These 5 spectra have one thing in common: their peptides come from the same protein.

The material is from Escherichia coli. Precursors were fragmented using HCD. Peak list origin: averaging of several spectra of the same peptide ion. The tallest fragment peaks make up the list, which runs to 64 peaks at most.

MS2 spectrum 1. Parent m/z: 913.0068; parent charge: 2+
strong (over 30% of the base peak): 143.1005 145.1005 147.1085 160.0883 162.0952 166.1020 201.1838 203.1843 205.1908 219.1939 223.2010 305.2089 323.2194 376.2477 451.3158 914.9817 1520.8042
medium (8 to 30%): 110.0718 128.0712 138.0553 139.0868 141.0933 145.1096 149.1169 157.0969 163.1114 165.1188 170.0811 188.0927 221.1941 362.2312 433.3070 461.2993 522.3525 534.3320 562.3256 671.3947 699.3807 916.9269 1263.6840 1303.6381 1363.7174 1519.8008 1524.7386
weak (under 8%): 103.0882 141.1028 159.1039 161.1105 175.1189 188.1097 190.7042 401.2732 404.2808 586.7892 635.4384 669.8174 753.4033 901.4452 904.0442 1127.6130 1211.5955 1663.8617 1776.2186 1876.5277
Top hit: [+304.2054]-AWHSSSETIAK[+304.2054]
Match confidence: 99%
Matched peaks:
y1: 451.32
y2: 522.35
y3: 635.44
y9: 1263.68
b1: 376.25
b2: 562.33
b3: 699.38
b9: 1303.64
y1-H2O: 433.31
b8-H2O++: 586.79
a2: 534.33
a3: 671.39
H immonium: 110.07
tag ion: 305.21

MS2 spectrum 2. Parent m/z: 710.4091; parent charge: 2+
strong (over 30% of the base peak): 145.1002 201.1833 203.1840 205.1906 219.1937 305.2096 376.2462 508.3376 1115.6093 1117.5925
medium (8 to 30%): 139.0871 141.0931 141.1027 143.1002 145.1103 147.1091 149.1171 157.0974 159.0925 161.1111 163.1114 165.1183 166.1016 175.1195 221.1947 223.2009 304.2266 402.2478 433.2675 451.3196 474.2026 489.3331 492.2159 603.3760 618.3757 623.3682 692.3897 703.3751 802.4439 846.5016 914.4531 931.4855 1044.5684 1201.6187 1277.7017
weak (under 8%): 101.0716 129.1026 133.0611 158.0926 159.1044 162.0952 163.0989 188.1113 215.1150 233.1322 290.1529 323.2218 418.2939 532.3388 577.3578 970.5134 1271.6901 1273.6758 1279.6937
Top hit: [+304.2054]-AIEVTAEGIGR
Match confidence: 99%
Matched peaks:
y1: 175.12
y4: 402.25
y7: 703.38
y8: 802.44
y9: 931.49
y10: 1044.57
b1: 376.25
b2: 489.33
b3: 618.38
y1-NH3: 158.09
y2-NH3: 215.12
y9-NH3: 914.45
tag ion: 305.21

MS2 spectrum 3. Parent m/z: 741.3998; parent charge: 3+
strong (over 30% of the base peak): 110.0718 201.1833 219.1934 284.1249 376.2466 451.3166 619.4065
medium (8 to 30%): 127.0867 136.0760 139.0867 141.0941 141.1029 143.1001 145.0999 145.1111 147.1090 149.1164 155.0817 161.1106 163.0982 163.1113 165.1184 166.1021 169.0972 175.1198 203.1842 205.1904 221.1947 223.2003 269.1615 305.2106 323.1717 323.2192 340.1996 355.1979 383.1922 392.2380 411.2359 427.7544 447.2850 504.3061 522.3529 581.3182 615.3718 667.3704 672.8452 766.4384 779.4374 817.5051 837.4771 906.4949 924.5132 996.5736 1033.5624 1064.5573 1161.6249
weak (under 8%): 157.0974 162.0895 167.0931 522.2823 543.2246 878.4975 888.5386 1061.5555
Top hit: [+304.2054]-AQYVASHPGEVC[+57.0215]PAK[+304.2054]
Match confidence: 99%
Matched peaks:
y1: 451.32
y2: 522.35
y3: 619.41
y4: 779.44
y5: 878.50
y7: 1064.56
y8: 1161.62
y8++: 581.32
b1: 376.25
b2: 504.31
b3: 667.37
b4: 766.44
b5: 837.48
b6: 924.51
b7: 1061.56
b10++: 672.85
b6-H2O: 906.49
b7-H2O++: 522.28
a7: 1033.56
internal-PGE: 284.12
internal-PGEV: 383.19
internal-PGEVC[+57.0215]: 543.22
H immonium: 110.07
Y immonium: 136.08
tag ion: 305.21

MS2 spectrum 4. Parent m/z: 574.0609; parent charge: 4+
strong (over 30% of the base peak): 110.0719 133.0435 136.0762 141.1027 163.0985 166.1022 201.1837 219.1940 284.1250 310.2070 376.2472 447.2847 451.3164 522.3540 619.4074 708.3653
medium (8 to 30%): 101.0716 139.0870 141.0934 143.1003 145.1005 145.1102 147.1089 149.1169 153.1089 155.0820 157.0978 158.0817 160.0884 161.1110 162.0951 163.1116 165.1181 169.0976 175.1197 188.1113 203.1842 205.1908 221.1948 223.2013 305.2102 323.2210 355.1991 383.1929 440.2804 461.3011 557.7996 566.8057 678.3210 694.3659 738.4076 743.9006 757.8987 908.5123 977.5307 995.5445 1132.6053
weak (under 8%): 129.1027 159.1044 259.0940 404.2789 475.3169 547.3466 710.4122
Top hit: [+304.2054]-AAQYVASHPGEVC[+57.0215]PAK[+304.2054]
Match confidence: 99%
Matched peaks:
y1: 451.32
y2: 522.35
y3: 619.41
y3++: 310.21
b1: 376.25
b2: 447.28
b4: 738.41
b6: 908.51
b7: 995.54
b8: 1132.61
b8++: 566.81
b11++: 708.37
b12++: 757.90
b7-H2O: 977.53
b8-H2O++: 557.80
a3: 547.35
a4: 710.41
internal-PA-CO: 141.10
internal-PG: 155.08
internal-PA: 169.10
internal-PGE: 284.13
internal-PGEV: 383.19
Q immonium: 101.07
H immonium: 110.07
C(cam) immonium: 133.04
Y immonium: 136.08
tag ion: 305.21

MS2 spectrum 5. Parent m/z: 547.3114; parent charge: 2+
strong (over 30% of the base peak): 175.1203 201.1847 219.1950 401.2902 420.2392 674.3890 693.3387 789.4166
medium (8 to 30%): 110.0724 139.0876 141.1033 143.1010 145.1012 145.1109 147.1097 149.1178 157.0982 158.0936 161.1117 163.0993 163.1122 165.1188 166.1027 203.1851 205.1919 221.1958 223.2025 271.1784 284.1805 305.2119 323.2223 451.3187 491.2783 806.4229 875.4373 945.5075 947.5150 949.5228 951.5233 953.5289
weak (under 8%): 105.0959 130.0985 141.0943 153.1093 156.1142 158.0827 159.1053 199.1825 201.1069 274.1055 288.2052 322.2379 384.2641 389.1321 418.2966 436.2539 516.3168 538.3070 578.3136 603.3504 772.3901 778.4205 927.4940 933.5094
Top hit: [+304.2054]-DASDLLR
Match confidence: 99%
Matched peaks:
y1: 175.12
y2: 288.21
y3: 401.29
y4: 516.32
y5: 603.35
y6: 674.39
b1: 420.24
b2: 491.28
b3: 578.31
b4: 693.34
b5: 806.42
y1-NH3: 158.09
y2-NH3: 271.18
y3-NH3: 384.26
a5: 778.42
precursor-H2O++: 538.31
internal-ASD: 274.11
tag ion: 305.21

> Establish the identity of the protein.
Alkyl hydroperoxide reductase C (ahpC, P0AE08).

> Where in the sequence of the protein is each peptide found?
AWHSSSETIAK (81-91), AIEVTAEGIGR (133-143), DASDLLR (144-150), AAQYVASHPGEVCPAK (154-169), AQYVASHPGEVCPAK (155-169).

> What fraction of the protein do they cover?
Of the 187 residues in the protein, the peptides cover 45, or 24%.